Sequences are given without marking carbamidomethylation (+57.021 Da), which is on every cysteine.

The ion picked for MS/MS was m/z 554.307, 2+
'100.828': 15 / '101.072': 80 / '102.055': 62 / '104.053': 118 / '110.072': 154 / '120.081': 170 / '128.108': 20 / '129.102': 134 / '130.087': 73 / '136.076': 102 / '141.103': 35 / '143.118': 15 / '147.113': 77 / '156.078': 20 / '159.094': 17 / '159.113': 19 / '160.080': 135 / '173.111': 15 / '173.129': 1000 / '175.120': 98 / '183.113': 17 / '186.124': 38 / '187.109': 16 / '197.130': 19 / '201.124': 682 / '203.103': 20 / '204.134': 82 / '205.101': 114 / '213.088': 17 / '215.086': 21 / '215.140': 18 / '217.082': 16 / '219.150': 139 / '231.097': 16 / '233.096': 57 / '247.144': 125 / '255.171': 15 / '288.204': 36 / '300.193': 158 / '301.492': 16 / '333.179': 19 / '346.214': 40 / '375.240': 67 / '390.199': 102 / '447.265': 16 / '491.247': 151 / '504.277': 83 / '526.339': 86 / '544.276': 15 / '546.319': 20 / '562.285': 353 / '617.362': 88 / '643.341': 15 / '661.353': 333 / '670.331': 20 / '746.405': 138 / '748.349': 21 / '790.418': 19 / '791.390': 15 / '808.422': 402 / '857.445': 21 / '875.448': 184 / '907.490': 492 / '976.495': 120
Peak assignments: 102.055 (imm E); 120.081 (imm F); 129.102 (y1-H2O); 130.087 (y1-NH3); 147.113 (y1); 173.129 (a2); 183.113 (b2-H2O); 186.124 (y2-H2O); 187.109 (y2-NH3); 201.124 (b2); 204.134 (y2); 219.150 (internal VF-CO); 247.144 (internal VF); 300.193 (b3); 333.179 (y3); 346.214 (internal VVF); 390.199 (y4); 447.265 (b4); 491.247 (y5); 544.276 (y6-H2O); 562.285 (y6); 617.362 (b6); 643.341 (y7-H2O); 661.353 (y7); 790.418 (y8-H2O); 791.390 (y8-NH3); 808.422 (y8); 907.490 (y9)
Candidate peptides:
* TVVFVATGEGK	0.99
Backbone bonds with an ion: 9 of 10 | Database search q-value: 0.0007 | Residues whose order the peaks leave open: T1-V2
Probably co-isolated: MTEELESLR/2 at m/z 554.27, with 175.120 (y1); 233.096 (b2); 288.204 (y2); 504.277 (y4); 746.405 (y6); 875.448 (y7); 976.495 (y8)

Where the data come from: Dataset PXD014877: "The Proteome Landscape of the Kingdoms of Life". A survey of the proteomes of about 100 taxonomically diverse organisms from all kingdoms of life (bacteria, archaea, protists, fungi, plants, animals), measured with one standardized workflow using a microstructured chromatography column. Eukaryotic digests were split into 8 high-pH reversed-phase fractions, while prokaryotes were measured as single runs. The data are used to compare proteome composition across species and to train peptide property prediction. Conditions of this sample: organism: Gallus gallus; fraction: high-pH fraction 7. Enzyme: trypsin. Run on Q Exactive, fragmented with HCD.